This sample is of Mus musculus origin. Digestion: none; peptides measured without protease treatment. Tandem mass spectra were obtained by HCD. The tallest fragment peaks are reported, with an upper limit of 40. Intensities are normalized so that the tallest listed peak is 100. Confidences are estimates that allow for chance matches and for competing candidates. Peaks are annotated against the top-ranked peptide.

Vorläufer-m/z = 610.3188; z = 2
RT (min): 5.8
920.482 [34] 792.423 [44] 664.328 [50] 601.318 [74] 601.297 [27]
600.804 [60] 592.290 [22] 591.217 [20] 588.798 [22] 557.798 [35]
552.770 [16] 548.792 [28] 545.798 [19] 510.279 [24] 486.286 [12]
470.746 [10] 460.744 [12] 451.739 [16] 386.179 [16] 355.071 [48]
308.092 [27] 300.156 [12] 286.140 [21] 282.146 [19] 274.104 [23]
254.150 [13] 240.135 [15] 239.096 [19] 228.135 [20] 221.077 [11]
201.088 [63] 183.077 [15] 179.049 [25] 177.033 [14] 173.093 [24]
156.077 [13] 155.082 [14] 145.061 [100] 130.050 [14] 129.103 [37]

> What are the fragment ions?
221.077  y2+ +DS
664.328  y6+
792.423  y7+ +K
920.482  y8+ +Q
460.744  y8++
510.279  y9++ +V
545.798  y10++ +A
201.088  b2+ +EA
300.156  b3+ +V
557.798  b10++
451.739  y8-H2O++
183.077  b2-H2O+
282.146  b3-H2O+
548.792  b10-H2O++
173.093  a2+
601.318  precursor-H2O++
228.135  internal-VQ

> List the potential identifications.
EAVQKSRTVDS
Chance of being right: 99%